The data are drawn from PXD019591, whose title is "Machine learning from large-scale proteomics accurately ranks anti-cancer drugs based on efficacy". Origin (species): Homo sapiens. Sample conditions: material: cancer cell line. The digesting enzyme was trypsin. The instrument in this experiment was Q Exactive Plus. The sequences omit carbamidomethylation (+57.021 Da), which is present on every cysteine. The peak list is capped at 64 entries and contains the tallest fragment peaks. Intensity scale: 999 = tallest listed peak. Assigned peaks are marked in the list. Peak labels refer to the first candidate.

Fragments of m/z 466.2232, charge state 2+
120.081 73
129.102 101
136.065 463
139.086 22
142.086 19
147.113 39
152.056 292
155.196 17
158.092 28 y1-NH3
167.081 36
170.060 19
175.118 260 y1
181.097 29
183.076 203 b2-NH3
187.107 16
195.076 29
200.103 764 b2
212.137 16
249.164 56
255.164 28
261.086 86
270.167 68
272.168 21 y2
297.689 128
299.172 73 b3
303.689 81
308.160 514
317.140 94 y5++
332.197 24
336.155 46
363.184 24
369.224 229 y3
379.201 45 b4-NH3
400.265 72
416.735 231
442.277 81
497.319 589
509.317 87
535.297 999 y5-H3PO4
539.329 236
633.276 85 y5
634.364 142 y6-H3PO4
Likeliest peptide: AQVPS[Phospho]PPR, 99%
PTMs: phosphorylation on S5; Theoretical neutral mass: 930.4324 Da; Mass error: -0.6 ppm; Share of listed intensity explained: 46%; Cleavages seen: 5 of 7; Protein's organism: Homo sapiens